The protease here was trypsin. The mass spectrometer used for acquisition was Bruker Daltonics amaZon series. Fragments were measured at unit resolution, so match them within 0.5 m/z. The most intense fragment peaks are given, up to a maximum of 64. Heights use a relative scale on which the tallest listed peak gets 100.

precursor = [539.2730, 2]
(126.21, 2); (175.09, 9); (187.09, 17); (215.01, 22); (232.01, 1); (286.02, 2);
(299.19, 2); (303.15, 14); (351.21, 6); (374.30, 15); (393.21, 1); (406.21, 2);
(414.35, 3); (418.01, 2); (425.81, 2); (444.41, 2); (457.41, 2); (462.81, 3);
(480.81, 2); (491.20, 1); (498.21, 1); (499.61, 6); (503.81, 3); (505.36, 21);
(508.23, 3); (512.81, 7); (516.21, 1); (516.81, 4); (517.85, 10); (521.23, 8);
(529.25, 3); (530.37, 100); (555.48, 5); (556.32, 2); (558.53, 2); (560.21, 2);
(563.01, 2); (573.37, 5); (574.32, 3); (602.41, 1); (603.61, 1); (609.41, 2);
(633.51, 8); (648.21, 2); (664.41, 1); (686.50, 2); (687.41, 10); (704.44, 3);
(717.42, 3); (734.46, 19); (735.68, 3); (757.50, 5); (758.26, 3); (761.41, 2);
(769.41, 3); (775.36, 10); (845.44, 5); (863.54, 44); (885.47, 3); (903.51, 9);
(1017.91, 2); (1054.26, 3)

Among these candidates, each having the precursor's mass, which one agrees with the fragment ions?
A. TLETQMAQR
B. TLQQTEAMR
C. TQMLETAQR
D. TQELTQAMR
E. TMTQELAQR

A, namely TLETQMAQR. Matched b and y ions by option: 12 for A, 5 for B, 8 for C, 4 for D and 7 for E.

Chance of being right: 0.99
Peak annotations:
y1: 175.09
a2: 187.09
b2: 215.01
y2: 303.15
y3: 374.30
y4: 505.36
precursor-H2O++: 530.37
b5-H2O: 555.48
b5: 573.37
y5: 633.51
b6-H2O: 686.50
b6-NH3: 687.41
b6: 704.44
y6-NH3: 717.42
y6: 734.46
b7-H2O: 757.50
b7: 775.36
y7-H2O: 845.44
y7: 863.54
b8-H2O: 885.47
b8: 903.51